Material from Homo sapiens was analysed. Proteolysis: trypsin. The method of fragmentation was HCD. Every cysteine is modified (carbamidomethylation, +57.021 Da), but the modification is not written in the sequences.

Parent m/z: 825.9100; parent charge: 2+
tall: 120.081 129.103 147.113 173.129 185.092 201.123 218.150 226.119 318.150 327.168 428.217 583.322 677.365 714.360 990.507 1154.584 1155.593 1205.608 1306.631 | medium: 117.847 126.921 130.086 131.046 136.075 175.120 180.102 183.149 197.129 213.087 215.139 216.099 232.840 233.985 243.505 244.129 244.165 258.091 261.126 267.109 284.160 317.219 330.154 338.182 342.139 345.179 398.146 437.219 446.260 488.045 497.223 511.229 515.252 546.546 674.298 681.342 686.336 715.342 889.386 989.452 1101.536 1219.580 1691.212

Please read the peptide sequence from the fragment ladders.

Given a precursor m/z of 825.9100 and a charge of 2+, the neutral mass equals 1649.805 Da.

Stepping through the y ions from the C-terminus, beginning from water plus a proton (19.018):
y1 147.113: +128.095 = K
y2 218.150: +71.037 = A
y3 317.219: +99.069 = V
y4 446.260: +129.041 = E
y5 583.322: +137.062 = H
y6 714.360: +131.038 = M
y8 990.507: +276.147 = a gap that could be L/I + Y
y10 1205.608: +215.101 = a gap that could be N + T, or Q + S
Difference between MH+ and the last y ion: 445.20 = a gap of unknown composition

Reading the b ions from the N-terminus, with a proton (1.007) as the start:
b1 131.046: +130.039 = S with the terminal +43.01
b2 244.129: +113.083 = L/I
b3 345.179: +101.050 = T

From b 345.179, y 1205.608 and the neutral mass: 101.03 = T

These steps get as far as (carb)-SLTT(215.101 Da)(276.147 Da)MHEVAK, leaving the gaps open. I and L are not distinguished.

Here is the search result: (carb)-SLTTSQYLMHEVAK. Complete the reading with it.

SQ accounts for the 215.101 gap (calc. 215.091).
YL accounts for the 276.147 gap (calc. 276.147).
Its calculated mass is 1649.808 Da, and the precursor gives 1649.805.

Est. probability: 99%
Peak identities: 129.103 is y1-H2O, 130.086 is y1-NH3, 131.046 is b1, 136.075 is immonium Y, 147.113 is y1, 197.129 is int LT-H2O, 201.123 is y2-NH3, 215.139 is int LT, 216.099 is int SQ, 218.150 is y2, 226.119 is b2-H2O, 244.129 is b2, 267.109 is int HE, 317.219 is y3, 327.168 is b3-H2O, 345.179 is b3, 428.217 is b4-H2O, 446.260 is y4, 515.252 is b5-H2O, 583.322 is y5, 714.360 is y6, 990.507 is y8, 1101.536 is y9-NH3, 1205.608 is y10, 1306.631 is y11